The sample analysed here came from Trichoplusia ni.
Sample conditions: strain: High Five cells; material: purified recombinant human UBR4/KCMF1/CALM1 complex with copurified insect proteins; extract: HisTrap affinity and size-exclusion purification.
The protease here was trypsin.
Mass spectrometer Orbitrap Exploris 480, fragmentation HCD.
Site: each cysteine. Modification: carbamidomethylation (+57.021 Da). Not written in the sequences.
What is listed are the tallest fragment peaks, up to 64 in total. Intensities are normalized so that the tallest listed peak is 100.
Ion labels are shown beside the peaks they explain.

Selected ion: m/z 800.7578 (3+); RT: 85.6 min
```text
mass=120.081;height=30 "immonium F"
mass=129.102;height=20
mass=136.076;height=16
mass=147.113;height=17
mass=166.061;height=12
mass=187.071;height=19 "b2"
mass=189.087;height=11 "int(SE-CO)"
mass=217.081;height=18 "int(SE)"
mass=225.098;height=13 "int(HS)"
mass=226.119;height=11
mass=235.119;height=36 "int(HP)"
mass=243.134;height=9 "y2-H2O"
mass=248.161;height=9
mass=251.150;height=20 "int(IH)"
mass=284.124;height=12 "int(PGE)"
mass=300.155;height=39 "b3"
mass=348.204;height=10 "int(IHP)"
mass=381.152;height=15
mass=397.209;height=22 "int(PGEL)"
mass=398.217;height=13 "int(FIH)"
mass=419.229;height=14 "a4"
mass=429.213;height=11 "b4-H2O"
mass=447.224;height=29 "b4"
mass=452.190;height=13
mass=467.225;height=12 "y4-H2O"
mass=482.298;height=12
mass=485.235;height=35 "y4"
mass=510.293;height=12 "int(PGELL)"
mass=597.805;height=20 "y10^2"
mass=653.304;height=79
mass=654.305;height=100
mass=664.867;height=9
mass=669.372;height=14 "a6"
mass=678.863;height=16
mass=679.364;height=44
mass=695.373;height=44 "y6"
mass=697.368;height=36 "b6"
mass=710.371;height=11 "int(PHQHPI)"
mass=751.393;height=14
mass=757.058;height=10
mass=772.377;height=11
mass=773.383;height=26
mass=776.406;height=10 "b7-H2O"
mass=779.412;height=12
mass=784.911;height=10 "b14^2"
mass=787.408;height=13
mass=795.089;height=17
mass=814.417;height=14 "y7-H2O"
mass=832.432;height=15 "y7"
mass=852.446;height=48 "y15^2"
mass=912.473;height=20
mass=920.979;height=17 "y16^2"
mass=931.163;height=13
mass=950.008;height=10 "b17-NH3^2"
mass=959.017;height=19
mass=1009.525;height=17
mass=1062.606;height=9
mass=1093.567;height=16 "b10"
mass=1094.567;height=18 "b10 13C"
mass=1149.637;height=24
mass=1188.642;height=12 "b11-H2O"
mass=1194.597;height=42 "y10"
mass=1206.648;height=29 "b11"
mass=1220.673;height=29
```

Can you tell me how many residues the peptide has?
The peptide is 21 residues long.

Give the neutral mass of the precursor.
Result 2399.252 Da; calc: (m/z − 1.00728) × 3.

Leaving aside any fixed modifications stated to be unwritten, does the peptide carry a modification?
No, there is none to report.

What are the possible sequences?
EGLFIHPGELLPHQHPIHSEL - 0.90

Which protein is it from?
Stromal cell-derived factor 2 (LOC113492843, A0A7E5VDG0), residues 205 to 225.